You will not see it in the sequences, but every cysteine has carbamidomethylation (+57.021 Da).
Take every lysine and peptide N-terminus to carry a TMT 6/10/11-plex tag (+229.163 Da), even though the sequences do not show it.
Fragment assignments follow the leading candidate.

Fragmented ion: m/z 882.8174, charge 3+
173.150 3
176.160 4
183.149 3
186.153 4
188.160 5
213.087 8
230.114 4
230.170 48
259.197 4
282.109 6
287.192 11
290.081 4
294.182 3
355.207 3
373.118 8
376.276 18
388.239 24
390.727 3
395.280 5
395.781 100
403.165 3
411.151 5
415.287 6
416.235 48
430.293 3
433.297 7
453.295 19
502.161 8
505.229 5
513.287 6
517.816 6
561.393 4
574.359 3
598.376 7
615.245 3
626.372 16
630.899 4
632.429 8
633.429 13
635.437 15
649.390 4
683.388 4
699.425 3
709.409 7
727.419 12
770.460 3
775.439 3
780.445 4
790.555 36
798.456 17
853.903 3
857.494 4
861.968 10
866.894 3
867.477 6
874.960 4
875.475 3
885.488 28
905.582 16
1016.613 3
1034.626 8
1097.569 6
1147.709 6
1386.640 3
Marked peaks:
int. PD 213.087
cleaved tag 230.170
a1+ 259.197
b1+ 287.192
int. CE 290.081
int. PDC 373.118
y1+ 376.276
a2+ 388.239
y3++ 395.781
int. CEI 403.165
int. GK 415.287
b2+ 416.235
y4++ 453.295
int. PDCE 502.161
b3+ 513.287
y5++ 517.816
y6++ 574.359
a4+ 598.376
int. PDCEI 615.245
b4+ 626.372
y7++ 630.899
a5+ 699.425
b5-H2O+ 709.409
b5+ 727.419
a6+ 770.460
y9++ 775.439
b6-H2O+ 780.445
y3+ 790.555
b6+ 798.456
a7+ 857.494
b7-H2O+ 867.477
b7+ 885.488
y4+ 905.582
y5-H2O+ 1016.613
y5+ 1034.626
b9+ 1097.569
y6+ 1147.709
b11+ 1386.640
Best match: GEPLTASPDCEIIEDGKK [98%]
PTMs: only the fixed ones
Formula: C106[13C]12H195N24[15N]3O38S
Theoretical neutral mass: 2645.4191 Da
Precursor mass error: +4.3 ppm
Explained intensity: 80%
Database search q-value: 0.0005
Source protein: Titin (Ttn, A2ASS6)
Protein positions: 13576-13593
Protein's organism: Mus musculus

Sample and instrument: The sample was sourced from Mus musculus. Sample conditions: strain: C57BL/6 background; material: tibialis anterior muscle; health: mixed: healthy and Duchenne muscular dystrophy models; time: 80 weeks of age; multiplexed genotypes: wild type, mdx, mdx52 (3 mice each); fraction: IEF fraction 24. The proteins underwent trypsin digestion. Measured on Q Exactive (HCD).